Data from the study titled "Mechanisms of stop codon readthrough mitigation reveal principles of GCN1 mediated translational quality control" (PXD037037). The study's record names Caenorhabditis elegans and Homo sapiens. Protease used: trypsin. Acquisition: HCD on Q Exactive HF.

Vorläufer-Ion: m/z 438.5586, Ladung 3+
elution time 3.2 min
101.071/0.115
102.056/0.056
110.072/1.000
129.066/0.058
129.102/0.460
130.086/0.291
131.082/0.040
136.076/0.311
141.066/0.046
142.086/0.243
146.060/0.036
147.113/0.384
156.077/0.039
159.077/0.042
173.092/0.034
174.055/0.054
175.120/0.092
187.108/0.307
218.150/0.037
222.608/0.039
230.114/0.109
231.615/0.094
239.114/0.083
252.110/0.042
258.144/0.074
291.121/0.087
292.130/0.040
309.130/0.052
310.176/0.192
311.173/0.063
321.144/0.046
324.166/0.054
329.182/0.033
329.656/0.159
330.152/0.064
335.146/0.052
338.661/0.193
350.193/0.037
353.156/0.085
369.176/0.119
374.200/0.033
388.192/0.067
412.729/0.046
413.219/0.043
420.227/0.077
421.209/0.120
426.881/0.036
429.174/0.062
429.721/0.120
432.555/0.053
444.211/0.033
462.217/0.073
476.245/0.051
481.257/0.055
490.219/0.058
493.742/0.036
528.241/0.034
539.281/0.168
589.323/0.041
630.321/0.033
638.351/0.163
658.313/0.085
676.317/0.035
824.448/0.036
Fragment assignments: 110.072 (H immonium), 129.102 (y1-H2O), 147.113 (y1), 136.076 (Y immonium), 130.086 (y1-NH3), 338.661 (b5^2+), 310.176 (y2), 539.281 (y4), 638.351 (y5), 329.656 (b5-H2O^2+), 421.209 (y3-NH3), 101.071 (Q immonium), 230.114 (int. TQ), 353.156 (b3), 658.313 (b5-H2O), 239.114 (b2), 420.227 (y3-H2O), 462.217 (a4), 388.192 (b6^2+), 330.152 (b5-NH3^2+), 311.173 (int. VTQ-H2O), 490.219 (b4), 481.257 (y7^2+), 324.166 (int. HK(cm)), 432.555 (parent-H2O^3+), 335.146 (b3-H2O), 412.729 (y6^2+), 252.110 (int. NH), 292.130 (int. QY), 493.742 (b8-H2O^2+), 824.448 (y6), 676.317 (b5), 329.182 (int. VTQ)
First choice: HTNHK(cm)VTQYK
Conf.: 0.75
Other possibilities: something else (prob. 0.25)